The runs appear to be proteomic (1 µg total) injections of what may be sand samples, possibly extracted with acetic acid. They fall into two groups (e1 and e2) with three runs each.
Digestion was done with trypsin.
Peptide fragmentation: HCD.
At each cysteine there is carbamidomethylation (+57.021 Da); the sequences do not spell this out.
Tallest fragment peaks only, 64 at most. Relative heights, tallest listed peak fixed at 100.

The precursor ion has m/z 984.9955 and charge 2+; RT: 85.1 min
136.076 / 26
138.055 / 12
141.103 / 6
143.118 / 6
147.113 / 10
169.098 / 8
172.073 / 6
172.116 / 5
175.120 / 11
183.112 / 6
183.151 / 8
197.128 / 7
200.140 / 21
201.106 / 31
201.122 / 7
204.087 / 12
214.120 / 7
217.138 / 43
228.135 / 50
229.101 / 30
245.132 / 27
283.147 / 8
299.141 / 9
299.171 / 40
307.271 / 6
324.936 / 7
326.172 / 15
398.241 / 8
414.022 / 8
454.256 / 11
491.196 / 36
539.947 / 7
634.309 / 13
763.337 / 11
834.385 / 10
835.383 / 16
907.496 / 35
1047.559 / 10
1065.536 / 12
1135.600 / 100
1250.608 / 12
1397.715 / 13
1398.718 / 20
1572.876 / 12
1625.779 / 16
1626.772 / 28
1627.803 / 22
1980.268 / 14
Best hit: MIVPMFDPMPPLYYVR
Estimated probability: 90%
Next best: none in contention
Elemental formula: C94H141N19O21S3
Theoretical neutral mass: 1967.9712 Da
Intensity explained: 45%
Cleavages seen: 7 of 15
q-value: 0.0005
Stretches of unproven order: M1-I2, P4-M5, P8-M9, P10-V15
Assignments:
136.076 / 26 imm(Y)
138.055 / 12 unknown
141.103 / 6 unknown
143.118 / 6 unknown
147.113 / 10 unknown
169.098 / 8 unknown
172.073 / 6 unknown
172.116 / 5 unknown
175.120 / 11 y1
183.112 / 6 unknown
183.151 / 8 unknown
197.128 / 7 unknown
200.140 / 21 unknown
201.106 / 31 unknown
201.122 / 7 unknown
204.087 / 12 unknown
214.120 / 7 unknown
217.138 / 43 a2
228.135 / 50 unknown
229.101 / 30 unknown
245.132 / 27 b2
283.147 / 8 unknown
299.141 / 9 unknown
299.171 / 40 unknown
307.271 / 6 unknown
324.936 / 7 unknown
326.172 / 15 unknown
398.241 / 8 unknown
414.022 / 8 unknown
454.256 / 11 unknown
491.196 / 36 internal PMFD
539.947 / 7 unknown
634.309 / 13 unknown
763.337 / 11 unknown
834.385 / 10 b7
835.383 / 16 unknown
907.496 / 35 y7
1047.559 / 10 unknown
1065.536 / 12 unknown
1135.600 / 100 y9
1250.608 / 12 y10
1397.715 / 13 y11
1398.718 / 20 y11 isotope
1572.876 / 12 unknown
1625.779 / 16 y13
1626.772 / 28 y13 isotope
1627.803 / 22 unknown
1980.268 / 14 unknown